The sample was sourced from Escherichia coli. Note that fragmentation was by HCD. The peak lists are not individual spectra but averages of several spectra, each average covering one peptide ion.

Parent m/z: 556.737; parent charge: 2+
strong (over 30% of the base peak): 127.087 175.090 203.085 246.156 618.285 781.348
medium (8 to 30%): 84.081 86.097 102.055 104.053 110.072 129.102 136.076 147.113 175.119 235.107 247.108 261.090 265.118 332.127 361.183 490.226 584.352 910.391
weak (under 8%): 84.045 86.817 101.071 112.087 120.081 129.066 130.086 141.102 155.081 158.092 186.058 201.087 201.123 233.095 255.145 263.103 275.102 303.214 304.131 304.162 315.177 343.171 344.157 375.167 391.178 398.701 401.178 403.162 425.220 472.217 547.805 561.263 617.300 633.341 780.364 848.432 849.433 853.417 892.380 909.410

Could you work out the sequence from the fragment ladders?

Precursor at m/z 556.737 and 2+, hence neutral mass 1111.459 Da.

y series, C-terminal residue first, counted from water plus a proton (19.018):
y1 175.119: +156.101 = R
y2 246.156: +71.037 = A
y3 361.183: +115.027 = perhaps D
y4 490.226: +129.043 = E
y5 561.263: +71.037 = A
y6 618.285: +57.022 = G
y7 781.348: +163.063 = Y
y8 910.391: +129.043 = E
Whole peptide (MH+) minus the last y ion: 202.08 = a mass that would fit A + M, or C + V, or D + S, or T + T

The b series is read from the N-terminus and starts from a proton (1.007):
b2 203.085: +202.078 = a mass that would fit A + M, or C + V, or D + S, or T + T
b3 332.127: +129.042 = E

What the steps support is {202.078}EYGAE{115.027}AR; they leave the rest open.

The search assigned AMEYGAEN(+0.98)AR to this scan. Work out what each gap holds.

202.078 = AM (calculated 202.078)
115.027 = N(+0.98) (calculated 115.027)
The peptide's calculated mass is 1111.460 Da.

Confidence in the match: very strong, 99%
Ions assigned: 84.045 -> imm. E-H2O | 101.071 -> internal GA-CO | 102.055 -> imm. E | 104.053 -> imm. M | 112.087 -> imm. R-NH3 | 129.066 -> internal GA | 136.076 -> imm. Y | 158.092 -> y1-NH3 | 175.090 -> a2 | 175.119 -> y1 | 201.087 -> internal AE | 203.085 -> b2 | 233.095 -> internal ME-CO | 246.156 -> y2 | 261.090 -> internal ME | 304.131 -> a3 | 332.127 -> b3 | 343.171 -> y3-H2O | 344.157 -> y3-NH3 | 361.183 -> y3 | 391.178 -> y7++ | 472.217 -> y4-H2O | 490.226 -> y4 | 561.263 -> y5 | 618.285 -> y6 | 781.348 -> y7 | 892.380 -> y8-H2O | 910.391 -> y8